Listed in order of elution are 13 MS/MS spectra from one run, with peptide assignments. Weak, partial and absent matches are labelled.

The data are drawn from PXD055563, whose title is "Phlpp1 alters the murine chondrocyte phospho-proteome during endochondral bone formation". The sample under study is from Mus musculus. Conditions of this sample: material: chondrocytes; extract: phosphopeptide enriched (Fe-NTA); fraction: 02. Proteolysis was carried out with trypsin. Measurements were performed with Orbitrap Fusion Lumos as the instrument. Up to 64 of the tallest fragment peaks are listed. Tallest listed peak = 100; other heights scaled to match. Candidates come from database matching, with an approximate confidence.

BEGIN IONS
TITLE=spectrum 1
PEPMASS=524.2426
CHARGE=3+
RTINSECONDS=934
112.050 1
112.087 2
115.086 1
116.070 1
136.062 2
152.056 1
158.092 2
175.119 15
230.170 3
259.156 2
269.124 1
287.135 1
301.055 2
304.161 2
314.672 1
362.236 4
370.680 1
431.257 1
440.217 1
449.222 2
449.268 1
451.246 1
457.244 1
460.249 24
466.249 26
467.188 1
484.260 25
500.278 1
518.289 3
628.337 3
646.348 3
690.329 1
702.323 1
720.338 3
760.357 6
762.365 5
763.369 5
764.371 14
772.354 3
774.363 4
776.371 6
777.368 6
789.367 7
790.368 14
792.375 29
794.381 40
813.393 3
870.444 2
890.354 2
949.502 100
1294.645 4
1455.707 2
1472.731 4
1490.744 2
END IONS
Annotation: no ion series assigned
Possible sequences: no peptide assigned

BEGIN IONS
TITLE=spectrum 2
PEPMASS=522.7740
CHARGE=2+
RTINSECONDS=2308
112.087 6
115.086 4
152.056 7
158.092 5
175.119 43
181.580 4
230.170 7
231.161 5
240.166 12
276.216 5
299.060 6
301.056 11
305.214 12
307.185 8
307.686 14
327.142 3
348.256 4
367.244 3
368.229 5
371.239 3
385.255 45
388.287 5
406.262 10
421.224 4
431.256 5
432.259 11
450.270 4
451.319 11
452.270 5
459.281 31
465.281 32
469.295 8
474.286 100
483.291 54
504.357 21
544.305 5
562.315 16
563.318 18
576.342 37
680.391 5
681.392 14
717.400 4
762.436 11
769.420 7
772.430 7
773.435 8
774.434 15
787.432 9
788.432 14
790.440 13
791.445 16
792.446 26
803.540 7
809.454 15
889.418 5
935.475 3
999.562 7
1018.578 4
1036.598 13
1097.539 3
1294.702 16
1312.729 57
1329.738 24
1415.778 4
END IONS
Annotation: no ion series assigned
Possible sequences: unidentified

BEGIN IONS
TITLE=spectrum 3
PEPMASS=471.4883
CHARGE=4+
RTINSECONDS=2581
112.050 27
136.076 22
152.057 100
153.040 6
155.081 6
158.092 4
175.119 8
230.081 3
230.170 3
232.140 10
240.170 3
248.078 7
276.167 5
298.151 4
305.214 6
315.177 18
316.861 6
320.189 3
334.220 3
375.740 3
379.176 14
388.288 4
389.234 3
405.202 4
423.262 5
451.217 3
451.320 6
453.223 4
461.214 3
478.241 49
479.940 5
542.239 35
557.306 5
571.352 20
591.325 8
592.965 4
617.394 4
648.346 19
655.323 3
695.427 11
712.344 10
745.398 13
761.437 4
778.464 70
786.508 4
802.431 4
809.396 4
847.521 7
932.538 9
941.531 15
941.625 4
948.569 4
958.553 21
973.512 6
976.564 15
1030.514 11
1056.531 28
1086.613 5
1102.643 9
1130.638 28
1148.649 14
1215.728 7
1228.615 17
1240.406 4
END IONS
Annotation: no ion series assigned
Possible sequences: no peptide assigned

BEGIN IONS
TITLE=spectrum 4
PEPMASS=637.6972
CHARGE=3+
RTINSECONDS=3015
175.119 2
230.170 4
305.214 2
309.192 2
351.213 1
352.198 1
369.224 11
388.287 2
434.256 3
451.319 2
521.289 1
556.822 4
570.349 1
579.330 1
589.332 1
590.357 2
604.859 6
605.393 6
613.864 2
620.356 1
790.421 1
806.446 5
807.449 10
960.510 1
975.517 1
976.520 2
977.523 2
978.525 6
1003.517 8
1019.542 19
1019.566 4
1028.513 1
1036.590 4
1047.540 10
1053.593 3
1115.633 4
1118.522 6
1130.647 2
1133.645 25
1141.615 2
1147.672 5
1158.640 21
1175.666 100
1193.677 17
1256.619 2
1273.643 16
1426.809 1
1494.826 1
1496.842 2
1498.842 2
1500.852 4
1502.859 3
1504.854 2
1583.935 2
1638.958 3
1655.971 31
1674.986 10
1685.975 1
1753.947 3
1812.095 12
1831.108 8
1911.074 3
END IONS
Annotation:
m/z 451.319: y1 +K(tmtpro)
m/z 605.393: y3 +PG
m/z 434.256: b1 +(tmtpro)-E
m/z 521.289: b2 +S
m/z 620.356: b3 +V
m/z 570.349: b5^2 +SK(tmtpro)
m/z 604.859: b6-98^2
m/z 1911.074: p
m/z 305.214: tag ion
Possible sequences:
1. (tmtpro)-ESVSK(tmtpro)S(ph)PGK(tmtpro) (80%)

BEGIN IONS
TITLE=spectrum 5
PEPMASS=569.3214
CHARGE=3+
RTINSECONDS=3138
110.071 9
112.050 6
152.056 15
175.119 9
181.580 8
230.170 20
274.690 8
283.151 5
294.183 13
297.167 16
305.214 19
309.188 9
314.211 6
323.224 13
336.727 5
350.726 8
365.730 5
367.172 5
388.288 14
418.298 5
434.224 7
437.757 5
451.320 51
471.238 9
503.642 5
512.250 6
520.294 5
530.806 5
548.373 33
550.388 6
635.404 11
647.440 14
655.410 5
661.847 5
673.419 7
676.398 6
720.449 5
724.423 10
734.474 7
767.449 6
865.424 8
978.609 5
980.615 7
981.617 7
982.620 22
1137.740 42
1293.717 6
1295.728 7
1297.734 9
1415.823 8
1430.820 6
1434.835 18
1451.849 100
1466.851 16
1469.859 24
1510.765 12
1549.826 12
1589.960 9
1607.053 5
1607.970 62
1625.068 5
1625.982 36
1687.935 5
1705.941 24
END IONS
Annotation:
m/z 451.320: y1 +K(tmtpro)
m/z 550.388: y2 +V
m/z 647.440: y3 +P
m/z 734.474: y4 +S
m/z 309.188: b3-98^2
m/z 365.730: b4-98^2
m/z 434.224: b5-18^2
m/z 437.757: b6-98^2
m/z 1705.941: p
m/z 305.214: tag ion
Possible sequences:
1. (tmtpro)-SRS(ph)LGSSPVK(tmtpro) (45%)
2. (tmtpro)-S(ph)RSLGSSPVK(tmtpro) (40%)
Same sequence; the site is what is uncertain.
From protein: Retroelement silencing factor 1 (Resf1, Q5DTW7); Location: 1512-1521; Organism: Mus musculus

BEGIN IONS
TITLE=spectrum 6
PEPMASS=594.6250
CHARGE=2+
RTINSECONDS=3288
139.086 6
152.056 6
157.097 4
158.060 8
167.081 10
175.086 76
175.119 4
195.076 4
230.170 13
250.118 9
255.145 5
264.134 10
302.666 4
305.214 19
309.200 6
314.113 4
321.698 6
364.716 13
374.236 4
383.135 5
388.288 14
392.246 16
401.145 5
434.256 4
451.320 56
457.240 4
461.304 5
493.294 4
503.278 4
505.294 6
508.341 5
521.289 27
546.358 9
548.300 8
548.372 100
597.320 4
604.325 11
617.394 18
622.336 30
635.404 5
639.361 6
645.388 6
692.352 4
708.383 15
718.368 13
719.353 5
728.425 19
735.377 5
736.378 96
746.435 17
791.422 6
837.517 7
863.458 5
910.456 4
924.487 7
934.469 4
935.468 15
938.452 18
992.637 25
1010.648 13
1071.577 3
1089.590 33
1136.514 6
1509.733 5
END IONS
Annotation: no ion series assigned
Possible sequences: no reliable match

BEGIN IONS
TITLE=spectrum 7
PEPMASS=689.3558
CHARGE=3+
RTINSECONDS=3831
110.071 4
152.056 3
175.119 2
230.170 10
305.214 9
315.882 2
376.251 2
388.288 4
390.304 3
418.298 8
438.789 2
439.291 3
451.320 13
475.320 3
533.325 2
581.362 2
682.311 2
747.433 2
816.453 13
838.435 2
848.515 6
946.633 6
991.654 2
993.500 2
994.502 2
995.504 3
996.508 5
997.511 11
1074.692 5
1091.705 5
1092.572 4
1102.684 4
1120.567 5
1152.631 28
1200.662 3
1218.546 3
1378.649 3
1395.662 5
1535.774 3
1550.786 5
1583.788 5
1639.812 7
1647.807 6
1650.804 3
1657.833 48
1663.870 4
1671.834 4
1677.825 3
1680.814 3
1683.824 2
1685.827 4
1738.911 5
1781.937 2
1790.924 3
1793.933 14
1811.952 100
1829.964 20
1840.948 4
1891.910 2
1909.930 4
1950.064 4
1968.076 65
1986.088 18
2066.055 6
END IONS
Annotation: no ion series assigned
Possible sequences: unidentified

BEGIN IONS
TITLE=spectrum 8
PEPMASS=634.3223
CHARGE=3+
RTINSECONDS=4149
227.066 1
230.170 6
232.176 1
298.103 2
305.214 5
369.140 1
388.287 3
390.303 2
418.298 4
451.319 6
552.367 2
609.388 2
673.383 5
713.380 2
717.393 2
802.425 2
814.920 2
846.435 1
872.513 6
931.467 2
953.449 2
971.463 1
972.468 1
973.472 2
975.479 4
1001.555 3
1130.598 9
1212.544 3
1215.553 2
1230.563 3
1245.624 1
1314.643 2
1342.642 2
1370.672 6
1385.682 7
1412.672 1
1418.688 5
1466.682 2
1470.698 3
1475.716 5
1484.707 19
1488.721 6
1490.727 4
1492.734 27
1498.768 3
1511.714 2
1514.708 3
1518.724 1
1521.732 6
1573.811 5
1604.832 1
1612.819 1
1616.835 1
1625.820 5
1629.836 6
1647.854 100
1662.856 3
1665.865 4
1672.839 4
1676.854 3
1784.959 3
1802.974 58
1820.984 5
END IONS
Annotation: no ion series assigned
Possible sequences: no reliable match

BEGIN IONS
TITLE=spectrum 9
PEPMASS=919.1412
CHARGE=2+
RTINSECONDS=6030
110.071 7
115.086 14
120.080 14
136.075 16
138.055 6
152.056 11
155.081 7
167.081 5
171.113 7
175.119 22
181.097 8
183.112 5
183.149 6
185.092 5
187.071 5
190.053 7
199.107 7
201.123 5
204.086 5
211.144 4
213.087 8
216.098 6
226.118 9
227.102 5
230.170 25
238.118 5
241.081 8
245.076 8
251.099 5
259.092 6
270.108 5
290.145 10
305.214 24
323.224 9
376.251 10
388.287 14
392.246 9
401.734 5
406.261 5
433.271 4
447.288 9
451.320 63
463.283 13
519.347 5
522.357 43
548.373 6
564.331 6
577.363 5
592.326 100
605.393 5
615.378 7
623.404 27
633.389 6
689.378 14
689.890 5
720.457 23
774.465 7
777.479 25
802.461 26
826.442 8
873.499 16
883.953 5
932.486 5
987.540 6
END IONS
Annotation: no ion series assigned
Possible sequences: no confident match

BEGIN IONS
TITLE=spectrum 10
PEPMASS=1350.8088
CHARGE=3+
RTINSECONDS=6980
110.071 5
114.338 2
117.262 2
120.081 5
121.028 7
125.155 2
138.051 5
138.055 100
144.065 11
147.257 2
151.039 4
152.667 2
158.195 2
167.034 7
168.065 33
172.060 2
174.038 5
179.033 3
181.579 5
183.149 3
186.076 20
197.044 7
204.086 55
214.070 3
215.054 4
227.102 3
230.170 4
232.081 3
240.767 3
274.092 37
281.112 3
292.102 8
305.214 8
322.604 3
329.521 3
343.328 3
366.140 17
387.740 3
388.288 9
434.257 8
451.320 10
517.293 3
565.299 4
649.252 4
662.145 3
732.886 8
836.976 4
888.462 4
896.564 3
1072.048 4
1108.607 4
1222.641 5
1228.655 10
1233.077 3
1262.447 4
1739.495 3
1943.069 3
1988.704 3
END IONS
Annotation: no ion series assigned
Possible sequences: unidentified

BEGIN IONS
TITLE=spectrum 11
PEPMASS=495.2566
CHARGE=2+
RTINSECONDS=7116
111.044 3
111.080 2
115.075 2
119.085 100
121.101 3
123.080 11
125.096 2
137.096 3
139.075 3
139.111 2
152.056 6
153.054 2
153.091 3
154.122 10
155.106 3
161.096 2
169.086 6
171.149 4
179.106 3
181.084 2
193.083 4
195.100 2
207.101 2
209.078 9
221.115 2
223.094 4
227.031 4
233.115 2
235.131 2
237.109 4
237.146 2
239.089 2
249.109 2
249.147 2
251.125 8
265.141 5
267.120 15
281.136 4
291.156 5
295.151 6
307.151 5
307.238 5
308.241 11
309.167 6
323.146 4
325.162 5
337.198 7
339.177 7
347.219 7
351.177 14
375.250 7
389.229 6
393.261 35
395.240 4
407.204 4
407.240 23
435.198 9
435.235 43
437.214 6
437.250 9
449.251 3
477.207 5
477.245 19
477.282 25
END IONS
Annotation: no ion series assigned
Possible sequences: not identified

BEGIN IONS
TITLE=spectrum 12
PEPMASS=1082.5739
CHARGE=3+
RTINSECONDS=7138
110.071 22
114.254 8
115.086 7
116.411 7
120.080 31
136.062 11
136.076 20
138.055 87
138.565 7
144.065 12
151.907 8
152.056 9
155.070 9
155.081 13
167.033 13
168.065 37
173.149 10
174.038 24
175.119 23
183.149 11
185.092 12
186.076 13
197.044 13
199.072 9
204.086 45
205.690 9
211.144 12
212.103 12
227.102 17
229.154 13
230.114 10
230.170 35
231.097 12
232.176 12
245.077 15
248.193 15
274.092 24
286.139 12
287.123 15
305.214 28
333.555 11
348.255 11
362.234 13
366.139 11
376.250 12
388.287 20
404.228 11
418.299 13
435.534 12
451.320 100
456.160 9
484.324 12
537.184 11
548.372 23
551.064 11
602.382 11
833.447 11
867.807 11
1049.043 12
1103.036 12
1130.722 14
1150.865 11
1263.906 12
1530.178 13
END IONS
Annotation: no ion series assigned
Possible sequences: no reliable match

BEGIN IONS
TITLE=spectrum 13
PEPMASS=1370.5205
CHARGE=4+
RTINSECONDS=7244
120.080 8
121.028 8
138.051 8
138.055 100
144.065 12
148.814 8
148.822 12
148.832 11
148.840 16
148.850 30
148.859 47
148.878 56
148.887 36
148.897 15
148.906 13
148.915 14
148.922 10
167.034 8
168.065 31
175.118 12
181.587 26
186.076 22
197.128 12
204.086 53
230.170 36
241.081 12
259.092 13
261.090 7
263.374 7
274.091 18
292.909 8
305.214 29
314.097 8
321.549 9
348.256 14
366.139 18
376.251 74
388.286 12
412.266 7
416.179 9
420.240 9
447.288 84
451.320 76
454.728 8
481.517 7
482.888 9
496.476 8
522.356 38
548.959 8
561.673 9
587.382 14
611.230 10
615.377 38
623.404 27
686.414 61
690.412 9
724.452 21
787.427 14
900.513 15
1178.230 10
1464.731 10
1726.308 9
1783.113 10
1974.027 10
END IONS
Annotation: no ion series assigned
Possible sequences: no confident match